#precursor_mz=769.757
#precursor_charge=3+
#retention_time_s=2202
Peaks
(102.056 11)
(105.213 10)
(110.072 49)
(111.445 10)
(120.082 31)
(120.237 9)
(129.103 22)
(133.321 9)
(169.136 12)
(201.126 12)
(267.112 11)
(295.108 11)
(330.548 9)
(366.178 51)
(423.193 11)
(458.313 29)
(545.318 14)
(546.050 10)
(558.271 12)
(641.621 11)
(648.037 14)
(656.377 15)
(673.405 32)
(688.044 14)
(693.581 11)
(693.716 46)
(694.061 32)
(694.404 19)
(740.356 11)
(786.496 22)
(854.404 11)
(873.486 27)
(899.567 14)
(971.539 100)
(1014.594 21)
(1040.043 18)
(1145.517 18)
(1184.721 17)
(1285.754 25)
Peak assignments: {"673.405": "y5", "786.496": "y6", "899.567": "y7", "1014.594": "y8", "1184.721": "y10", "1285.754": "y11", "873.486": "y15 2+", "971.539": "y17 2+", "693.716": "y18 3+", "366.178": "b3", "656.377": "y5-NH3", "201.126": "a2", "267.112": "int. EH", "102.056": "immonium E", "110.072": "immonium H"}
Top candidate: VEHPVTEMVTGIDLIKEQIR
ID confidence: 90%
Could also be: none close
Modified residues: none
Monoisotopic mass: 2306.2304 Da
Source protein: Biotin carboxylase (SAMN02745219_01776, A0A1M6GLE0)
Protein positions: 295-314
Precursor neutral mass: 2306.249 Da
Peptide ends: one end was not made by the enzyme
Residues the ladder does not order: V1-E2, P4-V5, T6-V9, G11-I12, K16-R20

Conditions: Sample origin: Desulfofundulus sp. TPOSR. Peptides were generated by digestion with trypsin. How were the spectra acquired? On Orbitrap Exploris 480, using HCD.